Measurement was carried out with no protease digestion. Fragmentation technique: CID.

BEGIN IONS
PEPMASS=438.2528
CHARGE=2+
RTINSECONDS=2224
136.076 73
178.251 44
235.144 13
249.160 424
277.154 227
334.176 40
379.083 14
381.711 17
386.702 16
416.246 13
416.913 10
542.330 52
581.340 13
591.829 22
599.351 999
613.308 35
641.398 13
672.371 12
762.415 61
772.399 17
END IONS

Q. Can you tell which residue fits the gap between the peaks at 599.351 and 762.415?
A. Peak-to-peak difference 163.064; matches tyrosine (Y), residue mass 163.063.

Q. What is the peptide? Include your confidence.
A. LYGPAGLGK
Match confidence: high, 99%
Competing matches: none

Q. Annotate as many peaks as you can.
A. immonium Y (136.076), a2 (249.160), b2 (277.154), b3 (334.176), y8^2+ (381.711), y6 (542.330), y7 (599.351), b7 (672.371), y8 (762.415)

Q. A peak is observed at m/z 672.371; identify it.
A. That's b7 at m/z 672.371, in other words the first 7 residues (LYGPAGL), charge 1+.

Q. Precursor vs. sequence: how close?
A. The theoretical m/z is 438.2529, which gives an error of -0.2 ppm.